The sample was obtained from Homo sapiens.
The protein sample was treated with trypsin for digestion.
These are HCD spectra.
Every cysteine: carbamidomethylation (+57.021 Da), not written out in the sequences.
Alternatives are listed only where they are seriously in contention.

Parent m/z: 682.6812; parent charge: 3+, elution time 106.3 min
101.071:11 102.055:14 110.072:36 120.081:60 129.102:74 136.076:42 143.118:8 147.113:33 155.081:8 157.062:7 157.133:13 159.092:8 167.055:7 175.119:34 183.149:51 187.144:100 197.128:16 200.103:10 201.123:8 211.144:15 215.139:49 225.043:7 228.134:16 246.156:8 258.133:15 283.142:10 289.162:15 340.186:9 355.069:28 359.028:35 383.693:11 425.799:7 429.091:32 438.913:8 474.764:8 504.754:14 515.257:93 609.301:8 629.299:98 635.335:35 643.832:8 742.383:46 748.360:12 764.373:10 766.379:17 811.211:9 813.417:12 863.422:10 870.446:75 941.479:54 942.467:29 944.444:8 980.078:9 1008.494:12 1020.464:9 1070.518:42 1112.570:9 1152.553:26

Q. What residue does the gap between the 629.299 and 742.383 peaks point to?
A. Observed 113.084, residue mass 113.084, matched to leucine or isoleucine (L/I).

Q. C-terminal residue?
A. R, that is, arginine.

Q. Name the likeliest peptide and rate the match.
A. TLKEM(ox)FPIEAGAINPENR
How sure: confident
Runners-up: none

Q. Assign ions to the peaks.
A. 175.119 = y1, 289.162 = y2, 515.257 = y4, 258.133 = y4^2, 629.299 = y5, 742.383 = y6, 813.417 = y7, 870.446 = y8, 941.479 = y9, 1070.518 = y10, 215.139 = b2, 766.379 = b6, 383.693 = b6^2, 197.128 = b2-18, 643.832 = b12-18^2, 187.144 = a2, 183.149 = internal PI-28, 200.103 = internal AGA, 211.144 = internal PI, 228.134 = internal IN, 340.186 = internal PIE, 102.055 = immonium E, 120.081 = immonium F

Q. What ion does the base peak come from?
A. m/z 187.144 is assigned as a2, that is, the first 2 residues (TL), charge 1+, minus CO.

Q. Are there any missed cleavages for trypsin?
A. 1 left uncut: after K3.

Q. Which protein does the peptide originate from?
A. Putative neutrophil cytosol factor 1B (NCF1B, A6NI72), residues 54 to 71 (other genes whose proteins hold it: 2).